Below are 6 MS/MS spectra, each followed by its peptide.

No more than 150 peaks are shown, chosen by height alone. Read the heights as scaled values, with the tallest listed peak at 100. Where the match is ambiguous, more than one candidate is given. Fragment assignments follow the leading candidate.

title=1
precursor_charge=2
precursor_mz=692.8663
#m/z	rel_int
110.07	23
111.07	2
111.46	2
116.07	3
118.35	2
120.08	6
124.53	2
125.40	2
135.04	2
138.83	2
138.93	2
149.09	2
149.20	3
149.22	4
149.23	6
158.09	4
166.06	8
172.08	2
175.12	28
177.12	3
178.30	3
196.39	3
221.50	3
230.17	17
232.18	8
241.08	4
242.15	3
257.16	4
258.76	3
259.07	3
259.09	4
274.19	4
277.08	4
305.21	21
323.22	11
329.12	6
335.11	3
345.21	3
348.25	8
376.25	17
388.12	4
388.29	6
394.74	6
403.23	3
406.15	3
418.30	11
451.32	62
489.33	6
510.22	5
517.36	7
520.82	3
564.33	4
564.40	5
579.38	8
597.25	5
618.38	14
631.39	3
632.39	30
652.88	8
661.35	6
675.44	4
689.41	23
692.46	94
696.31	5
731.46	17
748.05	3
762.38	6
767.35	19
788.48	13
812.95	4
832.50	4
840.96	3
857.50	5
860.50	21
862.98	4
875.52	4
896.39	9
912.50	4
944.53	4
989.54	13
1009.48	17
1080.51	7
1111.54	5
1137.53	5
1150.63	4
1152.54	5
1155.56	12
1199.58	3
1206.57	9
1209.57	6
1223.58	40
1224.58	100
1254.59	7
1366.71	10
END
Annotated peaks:
ion	m/z
y1+ +R	175.12
y2+ +V	274.19
y4+ +SC[+45.9877]	510.22
y5+ +S	597.25
y6+ +V	696.31
y7+ +A	767.35
y8+ +E	896.39
y9+ +L	1009.48
b1+ +[+304.2071]-A	376.25
b2+ +L	489.33
b3+ +E	618.38
b4+ +A	689.41
b5+ +V	788.48
b6+ +S	875.52
b8+ +SC[+45.9877]	1111.54
y1-NH3+	158.09
y2-NH3+	257.16
y3-NH3+	406.15
b6-H2O+	857.50
b7-H2O+	944.53
a1+	348.25
tag ion	305.21
Assignment: [+304.2071]-ALEAVSSC[+45.9877]VR (high, 90%)

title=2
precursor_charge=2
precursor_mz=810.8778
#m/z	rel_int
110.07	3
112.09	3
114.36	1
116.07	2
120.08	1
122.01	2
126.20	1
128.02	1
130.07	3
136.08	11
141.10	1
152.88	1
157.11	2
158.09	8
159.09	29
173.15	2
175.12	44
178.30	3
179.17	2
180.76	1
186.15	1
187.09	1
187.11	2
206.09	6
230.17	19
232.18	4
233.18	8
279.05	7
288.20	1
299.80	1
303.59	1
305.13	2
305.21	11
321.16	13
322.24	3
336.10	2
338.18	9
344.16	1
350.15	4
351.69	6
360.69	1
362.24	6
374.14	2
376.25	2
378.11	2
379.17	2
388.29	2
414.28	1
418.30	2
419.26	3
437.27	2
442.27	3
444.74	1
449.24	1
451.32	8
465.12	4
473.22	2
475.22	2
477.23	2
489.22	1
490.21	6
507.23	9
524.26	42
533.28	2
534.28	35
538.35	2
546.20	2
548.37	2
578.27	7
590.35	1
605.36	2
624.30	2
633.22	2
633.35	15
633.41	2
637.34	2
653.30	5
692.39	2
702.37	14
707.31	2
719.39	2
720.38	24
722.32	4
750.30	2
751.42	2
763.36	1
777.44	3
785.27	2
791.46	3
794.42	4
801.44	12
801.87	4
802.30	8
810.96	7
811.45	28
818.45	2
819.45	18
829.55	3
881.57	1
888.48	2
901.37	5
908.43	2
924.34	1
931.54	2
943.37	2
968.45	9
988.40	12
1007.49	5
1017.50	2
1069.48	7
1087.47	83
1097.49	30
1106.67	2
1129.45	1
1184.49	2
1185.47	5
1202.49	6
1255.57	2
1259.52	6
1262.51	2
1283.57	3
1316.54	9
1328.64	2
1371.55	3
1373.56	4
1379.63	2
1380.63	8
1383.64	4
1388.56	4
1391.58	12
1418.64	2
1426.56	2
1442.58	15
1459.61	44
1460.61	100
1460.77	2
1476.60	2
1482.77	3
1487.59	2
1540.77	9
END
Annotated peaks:
ion	m/z
y1+ +R	175.12
y2+ +Y	338.18
y3+ +W	524.26
y4+ +E	653.30
y5+ +C[+45.9877]	802.30
y6+ +V	901.37
y7+ +S	988.40
y8+ +V	1087.47
y9+ +D	1202.49
y10+ +G	1259.52
b1+ +[+304.2071]-G	362.24
b2+ +G	419.26
b3+ +D	534.28
b4+ +V	633.35
b5+ +S	720.38
b6+ +V	819.45
b7+ +C[+45.9877]	968.45
b8+ +E	1097.49
b9+ +W	1283.57
y1-H2O+	157.11
y1-NH3+	158.09
y2-NH3+	321.16
y3-NH3+	507.23
y5-NH3+	785.27
y9-H2O+	1184.49
y9-NH3+	1185.47
b5-H2O+	702.37
b6-H2O+	801.44
a4+	605.36
a5+	692.39
a6+	791.46
a9+	1255.57
prec-H2O++	801.87
VS internal	187.11
C[+45.9877]E internal	279.05
SVC[+45.9877] internal	336.10
WY internal	350.15
VC[+45.9877]E internal	378.11
C[+45.9877]EW internal	465.12
immonium R-NH3	112.09
immonium Y	136.08
immonium W	159.09
tag ion	305.21
Assignment: [+304.2071]-GGDVSVC[+45.9877]EWYR (high, 90%)

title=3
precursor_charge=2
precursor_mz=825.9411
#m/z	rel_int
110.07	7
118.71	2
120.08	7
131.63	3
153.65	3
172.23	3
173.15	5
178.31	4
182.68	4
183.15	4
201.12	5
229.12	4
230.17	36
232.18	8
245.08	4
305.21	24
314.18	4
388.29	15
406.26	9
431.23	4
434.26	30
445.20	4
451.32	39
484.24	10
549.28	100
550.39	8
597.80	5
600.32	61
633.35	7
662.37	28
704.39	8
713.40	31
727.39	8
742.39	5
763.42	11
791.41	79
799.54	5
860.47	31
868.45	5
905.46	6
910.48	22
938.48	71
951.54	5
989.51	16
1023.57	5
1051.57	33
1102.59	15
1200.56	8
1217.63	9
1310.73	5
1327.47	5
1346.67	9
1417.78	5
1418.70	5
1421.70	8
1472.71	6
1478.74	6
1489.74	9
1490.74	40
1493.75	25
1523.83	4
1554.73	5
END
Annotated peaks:
ion	m/z
y1+ +K[+304.2071]	451.32
y2+ +C[+45.9877]	600.32
y3+ +I	713.40
y4+ +F	860.47
y5+ +E	989.51
y6+ +I	1102.59
y7+ +D	1217.63
b1+ +[+304.2071]-E	434.26
b2+ +D	549.28
b3+ +I	662.37
b4+ +E	791.41
b5+ +F	938.48
b6+ +I	1051.57
b7+ +C[+45.9877]	1200.56
a1+	406.26
a4+	763.42
a5+	910.48
a6+	1023.57
DI-CO internal	201.12
DI internal	229.12
immonium F	120.08
tag ion	305.21
Assignment: [+304.2071]-EDIEFIC[+45.9877]K[+304.2071] (high, 90%)

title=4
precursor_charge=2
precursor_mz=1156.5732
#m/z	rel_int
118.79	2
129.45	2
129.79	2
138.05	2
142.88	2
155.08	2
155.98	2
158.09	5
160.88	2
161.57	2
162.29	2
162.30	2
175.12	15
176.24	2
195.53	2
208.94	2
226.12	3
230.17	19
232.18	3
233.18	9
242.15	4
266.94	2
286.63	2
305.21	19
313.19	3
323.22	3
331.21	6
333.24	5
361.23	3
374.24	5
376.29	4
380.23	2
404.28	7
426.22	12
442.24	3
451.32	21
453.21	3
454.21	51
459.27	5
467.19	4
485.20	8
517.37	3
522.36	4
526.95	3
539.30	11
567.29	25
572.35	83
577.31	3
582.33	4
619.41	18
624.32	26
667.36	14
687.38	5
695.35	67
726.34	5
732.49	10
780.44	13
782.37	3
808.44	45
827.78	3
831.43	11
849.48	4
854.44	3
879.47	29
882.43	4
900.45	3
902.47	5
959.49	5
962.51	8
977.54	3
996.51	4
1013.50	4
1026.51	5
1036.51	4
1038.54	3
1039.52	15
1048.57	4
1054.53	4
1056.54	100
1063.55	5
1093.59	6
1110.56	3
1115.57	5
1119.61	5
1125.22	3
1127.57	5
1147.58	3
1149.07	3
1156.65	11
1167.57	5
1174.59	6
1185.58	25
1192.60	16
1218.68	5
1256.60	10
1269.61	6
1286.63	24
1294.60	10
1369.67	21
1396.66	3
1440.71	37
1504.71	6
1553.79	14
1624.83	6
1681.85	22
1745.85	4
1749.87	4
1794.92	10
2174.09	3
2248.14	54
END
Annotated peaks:
ion	m/z
y1+ +R	175.12
y3+ +GV	331.21
y4+ +Q	459.27
y5+ +L	572.35
y6+ +D	687.38
y8+ +GS	831.43
y9+ +A	902.47
y10+ +G	959.49
y11+ +P	1056.54
y12+ +E	1185.58
y13+ +T	1286.63
y15+ +AM[+15.9949]	1504.71
y18+ +GAI	1745.85
b1+ +[+304.2071]-C[+45.9877]	454.21
b2+ +I	567.29
b3+ +G	624.32
b4+ +A	695.35
b5+ +I	808.44
b6+ +A	879.47
b7+ +M[+15.9949]	1026.51
b9+ +TE	1256.60
y1-NH3+	158.09
y4-NH3+	442.24
y11-H2O+	1038.54
y11-NH3+	1039.52
y12-H2O+	1167.57
y13-NH3+	1269.61
y14-CH4SO+	1369.67
y15-CH4SO+	1440.71
y16-CH4SO+	1553.79
y17-CH4SO+	1624.83
y18-CH4SO+	1681.85
y19-CH4SO+	1794.92
b7-CH4SO+	962.51
b8-CH4SO+	1063.55
b9-CH4SO+	1192.60
a1+	426.22
a2+	539.30
a4+	667.36
a5+	780.44
PG internal	155.08
PGA internal	226.12
LQ internal	242.15
GAIA internal	313.19
PGAGSD internal	485.20
tag ion	305.21
Assignment: [+304.2071]-C[+45.9877]IGAIAM[+15.9949]TEPGAGSDLQGVR (high, 90%)

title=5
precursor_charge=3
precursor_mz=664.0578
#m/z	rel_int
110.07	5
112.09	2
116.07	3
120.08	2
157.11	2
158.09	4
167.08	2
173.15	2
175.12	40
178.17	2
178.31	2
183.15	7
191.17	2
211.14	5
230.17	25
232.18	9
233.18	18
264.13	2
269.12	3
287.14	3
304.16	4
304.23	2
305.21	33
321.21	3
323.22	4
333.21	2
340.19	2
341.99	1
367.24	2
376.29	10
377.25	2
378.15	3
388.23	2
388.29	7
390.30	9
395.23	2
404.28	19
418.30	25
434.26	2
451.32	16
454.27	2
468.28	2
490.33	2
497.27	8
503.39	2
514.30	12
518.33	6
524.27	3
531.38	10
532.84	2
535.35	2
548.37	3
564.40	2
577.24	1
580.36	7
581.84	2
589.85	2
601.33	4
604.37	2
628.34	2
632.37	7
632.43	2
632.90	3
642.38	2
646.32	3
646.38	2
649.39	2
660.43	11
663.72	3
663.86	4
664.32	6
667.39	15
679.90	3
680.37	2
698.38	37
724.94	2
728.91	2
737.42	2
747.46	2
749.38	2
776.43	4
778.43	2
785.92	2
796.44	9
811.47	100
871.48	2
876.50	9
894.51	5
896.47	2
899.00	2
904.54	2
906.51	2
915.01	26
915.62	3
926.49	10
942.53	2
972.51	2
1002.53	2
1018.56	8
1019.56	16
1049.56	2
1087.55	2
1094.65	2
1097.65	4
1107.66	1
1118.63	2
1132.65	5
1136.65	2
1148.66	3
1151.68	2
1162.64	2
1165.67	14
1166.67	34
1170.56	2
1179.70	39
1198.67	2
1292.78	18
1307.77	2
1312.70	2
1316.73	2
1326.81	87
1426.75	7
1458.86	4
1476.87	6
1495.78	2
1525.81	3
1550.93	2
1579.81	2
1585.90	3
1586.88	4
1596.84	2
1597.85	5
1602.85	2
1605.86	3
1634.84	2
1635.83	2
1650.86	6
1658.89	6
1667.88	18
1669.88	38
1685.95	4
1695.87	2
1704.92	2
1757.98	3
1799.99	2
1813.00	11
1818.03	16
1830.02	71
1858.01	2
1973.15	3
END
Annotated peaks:
ion	m/z
y1+ +R	175.12
y2+ +E	304.16
y4+ +PI	514.30
y5+ +S	601.33
y6+ +P	698.38
y7+ +L	811.47
y8+ +D	926.49
y9++ +K(tmtpro)	679.90
y11+ +NN	1586.88
b1+ +(tmtpro)-V	404.28
b2+ +N	518.33
b3+ +N	632.37
b4++ +K(tmtpro)	532.84
b5+ +D	1179.70
b6+ +L	1292.78
b8+ +PS	1476.87
y1-H2O+	157.11
y1-NH3+	158.09
y2-NH3+	287.14
y4-NH3+	497.27
y6-H2O+	680.37
b5-NH3++	581.84
b8-H2O+	1458.86
a1+	376.29
a2+	490.33
a3+	604.37
PIE internal	340.19
LPSP internal	395.23
PSPIE internal	524.27
NNK(tmtpro)D internal	776.43
immonium R-NH3	112.09
tag ion	305.21
Assignment: (tmtpro)-VNNK(tmtpro)DLPSPIER (very high, 99%)
Chemical formula: C75[13C]14H150N20[15N]4O26 | Mass error: +0.6 ppm | Bonds covered: 10 of 11 | Residues whose order the peaks leave open: P9-I10

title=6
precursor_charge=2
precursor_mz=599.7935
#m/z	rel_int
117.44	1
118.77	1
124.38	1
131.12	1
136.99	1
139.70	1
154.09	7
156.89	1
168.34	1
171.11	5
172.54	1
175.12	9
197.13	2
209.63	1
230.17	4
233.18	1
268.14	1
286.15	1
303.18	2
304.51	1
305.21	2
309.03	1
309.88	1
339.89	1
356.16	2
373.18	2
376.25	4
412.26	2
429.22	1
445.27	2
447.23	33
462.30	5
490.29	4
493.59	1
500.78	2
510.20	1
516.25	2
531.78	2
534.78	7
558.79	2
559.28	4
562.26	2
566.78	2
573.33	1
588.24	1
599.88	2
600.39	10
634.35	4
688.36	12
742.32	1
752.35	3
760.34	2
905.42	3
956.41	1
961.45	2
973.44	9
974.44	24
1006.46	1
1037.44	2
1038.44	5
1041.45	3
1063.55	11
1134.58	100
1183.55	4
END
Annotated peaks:
ion	m/z
y1+ +R	175.12
y2+ +Q	303.18
y4+ +GS	447.23
y5+ +D	562.26
b1+ +(tmtpro)-A	376.25
b2+ +N	490.29
b4+ +M(ox)D	752.35
y2-NH3+	286.15
y3-NH3+	373.18
y4-H2O+	429.22
b3-CH4SO+	573.33
b4-CH4SO+	688.36
b7-H2O+	1006.46
a2+	462.30
tag ion	305.21
Assignment: (tmtpro)-ANM(ox)DGSQR (very high, 99%)
Chemical formula: C40[13C]7H80N14[15N]2O18S | Mass error: -0.7 ppm | Bonds covered: 6 of 7 | Residues whose order the peaks leave open: G5-S6

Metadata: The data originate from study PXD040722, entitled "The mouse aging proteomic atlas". Biological source: Mus musculus. Tissue pulverised in liquid nitrogen; whole-tissue lysate in Laemmli buffer or low-soluble fraction after SDS/water washes; S-Trap trypsin digestion, TMT16plex labelling, high-pH RP fractionation; nano-LC C18 on Orbitrap Fusion Lumos, positive DDA. The sample was digested using trypsin. MS/MS acquired on Orbitrap Fusion Lumos.